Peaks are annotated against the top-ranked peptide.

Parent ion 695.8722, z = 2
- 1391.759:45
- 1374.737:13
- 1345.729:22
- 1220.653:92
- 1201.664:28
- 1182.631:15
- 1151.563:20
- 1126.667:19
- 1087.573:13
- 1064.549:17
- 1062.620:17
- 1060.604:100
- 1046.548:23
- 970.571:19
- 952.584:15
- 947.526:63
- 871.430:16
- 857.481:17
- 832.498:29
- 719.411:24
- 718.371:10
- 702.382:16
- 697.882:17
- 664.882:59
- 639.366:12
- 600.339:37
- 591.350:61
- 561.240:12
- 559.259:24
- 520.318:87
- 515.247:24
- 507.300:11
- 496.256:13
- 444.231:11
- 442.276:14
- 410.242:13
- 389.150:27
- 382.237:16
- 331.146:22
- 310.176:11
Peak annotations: 310.176 y2+ +YK | 520.318 y4+ +PL | 591.350 y5+ +A | 719.411 y6+ +Q | 832.498 y7+ +L | 947.526 y8+ +D | 1060.604 y9+ +L | 1220.653 y10+ +C[+57.0215] | 331.146 b2+ +[+57.0215]-IC[+57.0215] | 444.231 b3+ +L | 559.259 b4+ +D | 871.430 b7+ +LQA | 702.382 y6-NH3+ | 1064.549 b9-NH3+ | 389.150 internal C[+57.0215]LD | 410.242 internal LQAP
Best candidate: [+57.0215]-IC[+57.0215]LDLQAPLYK
How sure: 85%
Competing matches: another sequence or form, 15%
PTMs: carbamidomethylation on the N-terminus and carbamidomethylation on C2
Elemental formula: C63H103N15O18S
Calculated mass: 1389.7326 Da
Matched intensity: 56%
Cleavages seen: 8 of 10
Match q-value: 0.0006
Source protein: Platelet factor 4 (PF4, P02776)
Location: 82-92
Taxon: Homo sapiens

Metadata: Sample source (organism): Homo sapiens. The enzyme used for digestion was trypsin. The instrument used was maXis.